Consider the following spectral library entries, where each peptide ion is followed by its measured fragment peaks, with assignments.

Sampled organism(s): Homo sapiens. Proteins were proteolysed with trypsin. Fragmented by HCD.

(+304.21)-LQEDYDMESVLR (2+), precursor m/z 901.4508
1642.758	999
1641.760	776
734.384	603 <y6>
175.119	475 <y1>
1013.477	452
1012.474	309 <y8>
1640.761	293
474.302	239 <y4>
418.300	237 <b1>
1069.521	221
1648.778	214
1645.773	202
1624.739	196
305.215	196 <cleaved tag>
546.358	169 <b2>
136.075	157 <imm. Y>
790.429	156 <b4>
110.071	145
1385.603	137
1068.520	136 <b6>
390.305	125 <a1>
451.321	121
1128.502	119
230.171	107
271.176	93 <y2-NH3>
1623.732	87
233.181	80
1498.691	75
1570.723	72
158.092	70 <y1-NH3>
227.751	69
1368.574	67 <y11-NH3 isotope>
120.081	62
675.397	57 <b3>
1398.623	57 <b9-NH3>
1628.754	57
1257.539	54 <y10 isotope>
1127.496	53 <y9>
1367.582	53 <y11-NH3>
323.225	50
1671.738	46
893.446	46
1200.560	45
116.070	44
112.087	44 <imm. R-NH3>
226.118	42
182.532	40
1256.528	40 <y10>
182.421	40
1552.688	40
232.178	39
1384.595	38 <y11>
288.201	37 <y2>
1669.734	36
156.113	36
330.110	35
1416.631	35
634.201	35
387.270	34 <y3>
1329.593	34
261.090	33
376.116	32 <internal DME>
548.376	31
953.492	30 <b5>
Confidence: near certain